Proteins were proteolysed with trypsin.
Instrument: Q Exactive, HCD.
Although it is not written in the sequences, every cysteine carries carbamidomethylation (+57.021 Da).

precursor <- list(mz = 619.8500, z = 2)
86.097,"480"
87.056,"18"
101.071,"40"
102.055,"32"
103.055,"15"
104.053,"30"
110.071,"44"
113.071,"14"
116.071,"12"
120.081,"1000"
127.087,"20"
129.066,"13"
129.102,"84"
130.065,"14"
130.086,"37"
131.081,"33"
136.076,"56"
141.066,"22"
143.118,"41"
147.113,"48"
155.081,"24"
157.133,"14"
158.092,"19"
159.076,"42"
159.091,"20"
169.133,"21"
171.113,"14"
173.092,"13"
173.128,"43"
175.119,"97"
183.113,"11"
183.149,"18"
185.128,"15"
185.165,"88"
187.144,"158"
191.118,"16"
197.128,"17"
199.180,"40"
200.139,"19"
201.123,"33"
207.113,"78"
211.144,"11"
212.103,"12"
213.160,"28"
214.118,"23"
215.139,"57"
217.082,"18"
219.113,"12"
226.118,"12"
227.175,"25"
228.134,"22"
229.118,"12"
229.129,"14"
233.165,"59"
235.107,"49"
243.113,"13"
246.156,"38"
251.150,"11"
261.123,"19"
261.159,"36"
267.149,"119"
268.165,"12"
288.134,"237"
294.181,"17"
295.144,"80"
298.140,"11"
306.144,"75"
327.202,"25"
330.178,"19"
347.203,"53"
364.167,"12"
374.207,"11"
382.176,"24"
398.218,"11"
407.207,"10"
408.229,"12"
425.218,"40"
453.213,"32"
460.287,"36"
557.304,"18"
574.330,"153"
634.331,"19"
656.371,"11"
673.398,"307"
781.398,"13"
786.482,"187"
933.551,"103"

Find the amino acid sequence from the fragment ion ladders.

The precursor ion at m/z 619.8500 carries charge 2+, so its neutral mass is 1237.685 Da.

y series, reading in from the C-terminus, initial value water plus a proton (19.018):
y1 175.119: +156.101 = R
y2 246.156: +71.037 = A
y3 347.203: +101.047 = T
y4 460.287: +113.084 = L/I
y5 574.330: +114.043 = N
y6 673.398: +99.068 = V
y7 786.482: +113.084 = L/I
y8 933.551: +147.069 = F
The last y ion falls 305.14 short of MH+, which corresponds to residues left unassigned

b ladder from the N-terminus, baseline proton = 1.007:
b2 159.076: +158.069 = possibly A + S, or G + T
b3 306.144: +147.068 = F
b4 453.213: +147.069 = F

Together the steps give (158.069 Da)FFLVNLTAR, with each open stretch written as its mass. Any L could be I.

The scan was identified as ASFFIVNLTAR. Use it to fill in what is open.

158.069 = AS (calculated 158.069)
Whole peptide: calculated 1237.682 Da, measured 1237.685.

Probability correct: 99%
Identified fragments: immonium F = 120.081, immonium L/I = 86.097, y6 = 673.398, b3-H2O = 288.134, y7 = 786.482, LT-CO internal = 187.144, y5 = 574.330, FF-CO internal = 267.149, y8 = 933.551, y1 = 175.119, IV-CO internal = 185.165, FF internal = 295.144, SF-CO internal = 207.113, b3 = 306.144, FI-CO internal = 233.165, LT internal = 215.139, y3 = 347.203, SF internal = 235.107, b2 = 159.076, a4 = 425.218, y2 = 246.156, y4 = 460.287, FI internal = 261.159, a2 = 131.081, b4 = 453.213, IV internal = 213.160, IVN internal = 327.202, TA-H2O internal = 155.081, SFF internal = 382.176, VN internal = 214.118, b2-H2O = 141.066, NL internal = 228.134, y3-NH3 = 330.178, y1-NH3 = 158.092, NL-CO internal = 200.139, y5-NH3 = 557.304, immonium N = 87.056, LT-H2O internal = 197.128, y2-NH3 = 229.129, TA internal = 173.092, FFI internal = 408.229, SFF-H2O internal = 364.167, y6-NH3 = 656.371